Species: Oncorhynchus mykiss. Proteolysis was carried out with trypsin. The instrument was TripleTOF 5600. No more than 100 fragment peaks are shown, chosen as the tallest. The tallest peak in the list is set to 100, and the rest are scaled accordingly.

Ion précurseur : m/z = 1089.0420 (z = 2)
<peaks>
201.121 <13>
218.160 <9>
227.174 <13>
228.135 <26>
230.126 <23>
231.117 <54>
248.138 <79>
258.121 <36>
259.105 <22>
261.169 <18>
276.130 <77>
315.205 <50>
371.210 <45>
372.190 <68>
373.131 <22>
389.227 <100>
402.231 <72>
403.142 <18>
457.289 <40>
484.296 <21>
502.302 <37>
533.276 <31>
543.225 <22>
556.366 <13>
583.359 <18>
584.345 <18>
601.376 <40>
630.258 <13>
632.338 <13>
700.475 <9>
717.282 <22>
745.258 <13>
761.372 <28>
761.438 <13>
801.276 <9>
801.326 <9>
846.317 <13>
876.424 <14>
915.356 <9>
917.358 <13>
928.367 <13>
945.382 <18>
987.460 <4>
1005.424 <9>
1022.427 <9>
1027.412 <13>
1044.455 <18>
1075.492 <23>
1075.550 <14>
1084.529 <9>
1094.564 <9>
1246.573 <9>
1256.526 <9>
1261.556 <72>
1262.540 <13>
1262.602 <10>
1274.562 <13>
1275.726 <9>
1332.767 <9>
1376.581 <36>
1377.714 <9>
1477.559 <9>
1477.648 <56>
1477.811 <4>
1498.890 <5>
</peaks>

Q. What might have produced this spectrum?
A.
#1 QFLIVVTDGEAQDEVMSPAK, 99%

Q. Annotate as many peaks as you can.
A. 315.205 -> y3 | 402.231 -> y4 | 533.276 -> y5 | 632.338 -> y6 | 761.372 -> y7 | 876.424 -> y8 | 1075.492 -> y10 | 1261.556 -> y12 | 1376.581 -> y13 | 1477.648 -> y14 | 276.130 -> b2 | 502.302 -> b4 | 601.376 -> b5 | 201.121 -> y2-NH3 | 987.460 -> y9-NH3 | 258.121 -> b2-H2O | 259.105 -> b2-NH3 | 371.210 -> b3-H2O | 372.190 -> b3-NH3 | 484.296 -> b4-H2O | 583.359 -> b5-H2O | 584.345 -> b5-NH3 | 248.138 -> a2 | 227.174 -> int. LI | 373.131 -> int. QDE | 403.142 -> int. TDGE